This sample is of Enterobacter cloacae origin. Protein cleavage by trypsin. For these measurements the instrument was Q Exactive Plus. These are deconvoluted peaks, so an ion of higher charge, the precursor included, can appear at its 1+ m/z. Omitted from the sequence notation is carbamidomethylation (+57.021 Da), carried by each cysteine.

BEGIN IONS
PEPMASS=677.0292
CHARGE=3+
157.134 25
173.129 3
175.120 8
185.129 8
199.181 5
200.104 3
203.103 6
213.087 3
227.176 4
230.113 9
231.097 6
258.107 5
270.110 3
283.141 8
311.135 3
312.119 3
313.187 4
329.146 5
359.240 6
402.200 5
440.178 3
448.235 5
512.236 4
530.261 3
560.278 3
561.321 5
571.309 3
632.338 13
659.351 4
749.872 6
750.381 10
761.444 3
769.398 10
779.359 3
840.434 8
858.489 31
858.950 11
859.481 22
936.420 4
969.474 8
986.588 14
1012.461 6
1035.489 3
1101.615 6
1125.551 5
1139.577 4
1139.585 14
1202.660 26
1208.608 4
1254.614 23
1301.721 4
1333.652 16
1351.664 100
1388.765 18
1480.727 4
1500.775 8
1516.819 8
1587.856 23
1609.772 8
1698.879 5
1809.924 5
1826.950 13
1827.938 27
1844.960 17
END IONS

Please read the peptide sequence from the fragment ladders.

At charge 3+, a precursor m/z of 677.0292 gives a neutral mass of 2028.066 Da.

y series, C-terminal end first, starting from the mass of water plus a proton (19.018):
y1 175.120: +156.102 = R
y3 448.235: +273.115 = a mass that would fit C(+57.02) + L/I, or S + W
y4 561.321: +113.086 = L/I
y6 761.444: +200.123 = a mass that would fit L/I + S, or T + V
y7 858.489: +97.045 = P
y8 986.588: +128.099 = K
y9 1101.615: +115.027 = D
y10 1202.660: +101.045 = T
y11 1301.721: +99.061 = V
y12 1388.765: +87.044 = S
y13 1516.819: +128.054 = Q
y14 1587.856: +71.037 = A
y16 1844.960: +257.104 = a mass that would fit A + W, or E + Q
Spacing between the final y ion and MH+: 184.11 = a mass that would fit A + L/I

Stepping through the b ions from the N-terminus, beginning from a proton (1.007):
b2 185.129: +184.122 = a mass that would fit A + L/I
b3 313.187: +128.058 = Q

From b 313.187, y 1587.856 and the neutral mass: 129.04 = E

Together the steps give [184.122 Da]QEAQSVTDKP[200.123 Da]L[273.115 Da]R, with each open stretch written as its mass. Leu and Ile weigh the same, so both are written L.

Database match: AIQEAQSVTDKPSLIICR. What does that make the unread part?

184.122 = AI (calculated 184.121)
200.123 = SL (calculated 200.116)
273.115 = IC[+57.0215] (calculated 273.115)
Calculated mass 2028.067 Da; observed 2028.066 Da.

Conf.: 99%
Annotated peaks:
157.134 → a2
175.120 → y1
185.129 → b2
199.181 → internal-LI-28
200.104 → internal-AQ
227.176 → internal-LI
230.113 → internal-QE-28
258.107 → internal-QE
311.135 → internal-QEA-18
313.187 → b3
329.146 → internal-QEA
448.235 → y3
561.321 → y4
761.444 → y6
858.489 → y7
858.950 → y15^2+
986.588 → y8
1101.615 → y9
1202.660 → y10
1301.721 → y11
1388.765 → y12
1516.819 → y13
1587.856 → y14
1698.879 → y15-18
1826.950 → y16-18
1827.938 → y16-17
1844.960 → y16